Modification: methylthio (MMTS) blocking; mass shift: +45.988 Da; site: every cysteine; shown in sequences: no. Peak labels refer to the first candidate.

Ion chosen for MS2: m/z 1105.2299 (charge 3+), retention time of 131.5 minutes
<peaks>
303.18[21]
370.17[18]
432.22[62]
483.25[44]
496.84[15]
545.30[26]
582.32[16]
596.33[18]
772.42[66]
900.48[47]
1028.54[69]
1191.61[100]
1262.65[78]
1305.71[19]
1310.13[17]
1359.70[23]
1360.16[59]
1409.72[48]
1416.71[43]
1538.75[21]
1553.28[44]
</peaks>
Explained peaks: y9 at 1191.61 | y10 at 1262.65 | y8 at 1028.54 | y6 at 772.42 | y3 at 432.22 | y11 at 1409.72 | y7 at 900.48 | b5 at 483.25 | y4 at 545.30 | y22++ at 1359.70 | y12 at 1538.75 | y2 at 303.18 | b12 at 1305.71 | internal PGSQ at 370.17 | b6 at 596.33 | y21++ at 1310.13 | internal PGSQIV at 582.32
Peptide: IPGSQIVIERDPINNEEFAYQQNLIEQR, probability 99%
Modified residues: none
Monoisotopic mass: 3312.6739 Da
Neutral mass: 3312.668 Da

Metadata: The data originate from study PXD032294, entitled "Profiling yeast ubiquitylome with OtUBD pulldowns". The biological material was derived from Saccharomyces cerevisiae. enzyme=trypsin. Instrument | Q Exactive.